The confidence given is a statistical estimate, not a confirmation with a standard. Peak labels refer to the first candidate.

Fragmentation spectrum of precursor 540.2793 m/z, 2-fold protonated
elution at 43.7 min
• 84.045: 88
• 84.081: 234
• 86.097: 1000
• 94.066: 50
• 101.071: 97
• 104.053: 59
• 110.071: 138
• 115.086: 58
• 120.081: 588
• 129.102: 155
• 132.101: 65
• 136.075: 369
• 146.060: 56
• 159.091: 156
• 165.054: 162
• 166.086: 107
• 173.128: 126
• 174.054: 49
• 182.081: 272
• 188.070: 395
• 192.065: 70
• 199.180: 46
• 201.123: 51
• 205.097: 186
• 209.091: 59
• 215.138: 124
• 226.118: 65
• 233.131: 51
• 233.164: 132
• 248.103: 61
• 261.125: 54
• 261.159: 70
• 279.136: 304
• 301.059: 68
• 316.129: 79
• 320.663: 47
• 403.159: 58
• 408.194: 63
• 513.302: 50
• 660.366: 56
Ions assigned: 205.097 = y(1); 513.302 = b(5); 660.366 = b(6); 316.129 = y(2)-NH3; 403.159 = y(3)-NH3; 84.045 = imm E-H2O; 84.081 = imm K-NH3; 86.097 = imm L/I; 101.071 = imm Q; 120.081 = imm F; 159.091 = imm W
Rank 1: KAAELFSQW 90%
Calculated monoisotopic mass: 1078.5447 Da; Precursor mass error: -0.6 ppm; Share of listed intensity explained: 44%; Cleavages seen: 3 of 8; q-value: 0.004; Protein: Endoplasmic reticulum aminopeptidase 2 (ERAP2, Q6P179); Location: 769-777; Precursor neutral mass: 1078.544 Da; Order taken from the database: K1-L5, S7-Q8

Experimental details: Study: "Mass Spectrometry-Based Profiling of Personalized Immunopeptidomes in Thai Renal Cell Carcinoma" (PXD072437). Organism of origin: Homo sapiens. Sample details: material: kidney tumour tissue; clinical group: renal cell carcinoma; extract: HLA class I immunopeptides (W6/32 immunoprecipitation); fraction: 6. The spectra come from peptides that were not subjected to protease digestion. What were the spectra measured on? Q Exactive HF.